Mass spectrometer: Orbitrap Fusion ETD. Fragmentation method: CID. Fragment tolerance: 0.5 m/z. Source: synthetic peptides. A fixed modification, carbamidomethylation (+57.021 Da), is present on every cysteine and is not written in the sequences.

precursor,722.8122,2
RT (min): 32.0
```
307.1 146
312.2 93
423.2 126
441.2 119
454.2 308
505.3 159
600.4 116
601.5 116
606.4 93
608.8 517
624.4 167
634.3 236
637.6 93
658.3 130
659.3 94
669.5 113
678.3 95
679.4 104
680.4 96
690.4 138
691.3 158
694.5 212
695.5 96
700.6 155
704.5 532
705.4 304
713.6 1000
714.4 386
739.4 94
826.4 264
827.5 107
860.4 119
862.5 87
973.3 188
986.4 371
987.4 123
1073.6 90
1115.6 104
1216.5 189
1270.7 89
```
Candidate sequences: {"EVTECSDGLFCK": 0.99}
Chemical formula: C59H93N15O23S2; Calculated monoisotopic mass: 1443.6010 Da; Bond coverage: 8 of 11; Order not shown by the fragments: T3-E4, G8-L9, C11-K12
Assignments: y2 (307.1), b3-18 (312.2), b4-18 (441.2), y3 (454.2), y5-18 (606.4), y10^2 (608.8), y5 (624.4), y11^2 (658.3), a6 (678.3), parent-18^2 (713.6), y6 (739.4), y7 (826.4), y7 isotope (827.5), b8-18 (860.4), b9-18 (973.3), y8 (986.4), y8 isotope (987.4), y10 (1216.5)